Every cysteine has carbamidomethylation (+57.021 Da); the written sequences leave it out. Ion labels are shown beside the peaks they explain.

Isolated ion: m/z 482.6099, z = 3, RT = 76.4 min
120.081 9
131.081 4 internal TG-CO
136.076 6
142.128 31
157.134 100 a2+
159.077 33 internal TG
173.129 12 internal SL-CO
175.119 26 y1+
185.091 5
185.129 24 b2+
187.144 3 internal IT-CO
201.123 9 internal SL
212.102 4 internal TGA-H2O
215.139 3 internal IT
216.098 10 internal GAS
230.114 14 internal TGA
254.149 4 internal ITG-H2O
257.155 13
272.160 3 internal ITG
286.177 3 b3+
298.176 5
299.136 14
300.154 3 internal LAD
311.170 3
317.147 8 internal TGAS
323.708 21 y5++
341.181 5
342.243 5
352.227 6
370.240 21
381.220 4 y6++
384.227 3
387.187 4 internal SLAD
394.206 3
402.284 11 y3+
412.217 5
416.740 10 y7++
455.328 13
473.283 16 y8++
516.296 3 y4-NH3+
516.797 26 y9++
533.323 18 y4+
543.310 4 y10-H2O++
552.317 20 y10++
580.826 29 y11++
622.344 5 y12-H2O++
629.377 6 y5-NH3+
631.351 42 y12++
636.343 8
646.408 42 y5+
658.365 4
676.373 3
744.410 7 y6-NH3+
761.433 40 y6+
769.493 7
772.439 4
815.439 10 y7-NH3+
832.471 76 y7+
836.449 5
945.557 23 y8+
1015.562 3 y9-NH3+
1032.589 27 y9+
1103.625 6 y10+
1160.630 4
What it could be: {"AITGASLADIMAK[Dimethyl]R": 0.85}
Modified residues: dimethylation on K13
Calculated mass: 1444.8072 Da
Mass error: +0.5 ppm
Matched intensity: 80%
Cleavages seen: 11 of 13
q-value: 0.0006
Protein match: Large ribosomal subunit protein eL24 (Rpl24, Q8BP67)
Precursor neutral mass: 1444.808 Da

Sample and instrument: Species sampled: Mus musculus. Cleavage enzyme: trypsin. Precursors were fragmented using HCD; instrument: LTQ Orbitrap.